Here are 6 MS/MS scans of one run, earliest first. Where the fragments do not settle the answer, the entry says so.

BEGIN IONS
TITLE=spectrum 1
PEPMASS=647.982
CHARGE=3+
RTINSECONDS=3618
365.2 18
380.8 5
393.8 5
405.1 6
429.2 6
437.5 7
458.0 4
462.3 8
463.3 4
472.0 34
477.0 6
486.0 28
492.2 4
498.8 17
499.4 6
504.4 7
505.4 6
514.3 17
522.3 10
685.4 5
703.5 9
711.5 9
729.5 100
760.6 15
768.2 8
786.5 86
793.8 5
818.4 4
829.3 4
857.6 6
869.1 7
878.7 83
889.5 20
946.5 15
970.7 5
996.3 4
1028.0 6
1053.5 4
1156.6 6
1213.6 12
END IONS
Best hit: GEP[Oxidation]GPHGIQGPIGPP[Oxidation]GEEGK
Match probability: 0.35
Observed mass: 1940.924 Da
Interpreted peaks:
365.2,y7^2
393.8,y8^2
462.3,y4
498.8,y10^2
522.3,b11^2
703.5,b15-H2O^2
711.5,y7-H2O
729.5,y7
786.5,y8
793.8,y16^2
878.7,y18^2
889.5,b9
946.5,b10
1053.5,y11
1156.6,b12
1213.6,b13

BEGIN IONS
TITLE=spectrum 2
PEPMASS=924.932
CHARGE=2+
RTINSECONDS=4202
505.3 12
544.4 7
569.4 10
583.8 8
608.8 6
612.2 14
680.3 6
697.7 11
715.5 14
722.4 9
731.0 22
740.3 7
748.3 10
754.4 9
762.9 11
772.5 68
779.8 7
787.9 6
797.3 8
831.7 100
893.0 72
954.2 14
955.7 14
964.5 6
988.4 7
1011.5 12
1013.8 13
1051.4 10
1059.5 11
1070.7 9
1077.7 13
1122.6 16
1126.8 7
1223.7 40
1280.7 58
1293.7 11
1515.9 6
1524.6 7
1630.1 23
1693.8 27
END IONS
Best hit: GPP[Oxidation]GP[Oxidation]MGPP[Oxidation]GLAGPP[Oxidation]GESGR
Match probability: 0.20
Lower-ranked matches: GPP[Oxidation]GPM[Oxidation]GPP[Oxidation]GLAGPP[Oxidation]GESGR 0.10
These differ only in where the modification sits.
Observed mass: 1847.849 Da
Interpreted peaks for the leading candidate:
505.3,y5
569.4,b6
715.5,y7
762.9,y16^2
772.5,y8
988.4,b11-H2O
1013.8,y11
1059.5,b12-H2O
1077.7,b12
1126.8,y12
1223.7,y13
1280.7,y14
1524.6,y16

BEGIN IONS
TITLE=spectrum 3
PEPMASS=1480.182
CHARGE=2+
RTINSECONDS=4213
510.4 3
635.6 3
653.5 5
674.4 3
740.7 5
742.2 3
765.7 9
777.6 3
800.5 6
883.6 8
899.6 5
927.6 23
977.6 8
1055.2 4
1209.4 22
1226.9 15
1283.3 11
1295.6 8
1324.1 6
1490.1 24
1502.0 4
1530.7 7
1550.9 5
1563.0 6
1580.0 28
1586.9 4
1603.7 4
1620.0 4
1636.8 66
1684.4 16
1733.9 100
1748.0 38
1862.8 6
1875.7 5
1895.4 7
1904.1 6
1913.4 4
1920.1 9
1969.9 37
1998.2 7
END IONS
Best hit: not identified
Observed mass: 2958.349 Da

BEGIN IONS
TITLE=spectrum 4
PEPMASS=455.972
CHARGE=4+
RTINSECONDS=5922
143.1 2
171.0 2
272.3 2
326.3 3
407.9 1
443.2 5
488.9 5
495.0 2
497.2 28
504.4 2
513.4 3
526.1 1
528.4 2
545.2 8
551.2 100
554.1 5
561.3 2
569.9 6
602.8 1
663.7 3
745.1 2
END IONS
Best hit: no reliable match
Observed mass: 1819.859 Da

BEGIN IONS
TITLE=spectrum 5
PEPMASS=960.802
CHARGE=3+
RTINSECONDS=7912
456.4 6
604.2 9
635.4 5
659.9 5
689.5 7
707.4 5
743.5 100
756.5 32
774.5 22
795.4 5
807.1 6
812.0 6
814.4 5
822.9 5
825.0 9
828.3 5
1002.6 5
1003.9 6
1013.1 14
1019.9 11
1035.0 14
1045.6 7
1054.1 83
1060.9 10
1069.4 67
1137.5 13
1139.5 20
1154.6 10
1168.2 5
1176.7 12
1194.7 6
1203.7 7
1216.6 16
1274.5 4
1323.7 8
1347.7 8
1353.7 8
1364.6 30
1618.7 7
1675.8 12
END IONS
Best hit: GFTGLQGLP[Oxidation]GPP[Oxidation]GP[Oxidation]NGEQGSAGIP[Oxidation]GPFGPR
Match probability: 0.20
Lower-ranked matches: GFTGLQGLP[Oxidation]GP[Oxidation]P[Oxidation]GPNGEQGSAGIP[Oxidation]GPFGPR 0.15
These differ only in where the modification sits.
Observed mass: 2879.384 Da
Interpreted peaks for the leading candidate:
604.2,b6
743.5,y7
756.5,b8-H2O
774.5,b8
1003.9,b22-H2O^2
1013.1,b22^2
1054.1,y22^2
1060.9,b23-H2O^2 or b23-NH3^2
1069.4,b23^2
1137.5,b12-NH3
1139.5,y24^2
1154.6,b12 or b25^2
1353.7,b29^2

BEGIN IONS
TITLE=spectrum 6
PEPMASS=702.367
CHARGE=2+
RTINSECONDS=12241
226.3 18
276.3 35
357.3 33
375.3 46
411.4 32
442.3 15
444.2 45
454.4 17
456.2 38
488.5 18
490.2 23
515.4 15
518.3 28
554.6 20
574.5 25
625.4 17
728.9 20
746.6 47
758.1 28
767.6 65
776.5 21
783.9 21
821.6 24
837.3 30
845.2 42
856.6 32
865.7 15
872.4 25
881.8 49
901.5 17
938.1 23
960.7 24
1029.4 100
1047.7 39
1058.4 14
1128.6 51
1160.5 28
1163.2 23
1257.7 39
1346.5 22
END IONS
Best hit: [Carbamyl]-SLLSDVEELVEK
Match probability: 0.85
PTMs: carbamylation on the N-terminus
Explained intensity: 47%
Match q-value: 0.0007
Observed mass: 1402.719 Da
Interpreted peaks:
226.3,b2-H2O
276.3,y2
357.3,b3
375.3,y3
444.2,b4
488.5,y4
515.4,y9-H2O^2
746.6,y6
845.2,y7
960.7,y8
1029.4,b9
1047.7,y9
1128.6,b10
1160.5,y10
1257.7,b11

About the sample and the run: The sample was taken from Homo sapiens. Sample conditions: material: fallopian tube (proximal); clinical group: healthy; extract: ECM-enriched fraction. The protein sample was treated with trypsin for digestion. Run on Q Exactive. Fragments were measured at unit resolution, so match them within 0.5 m/z.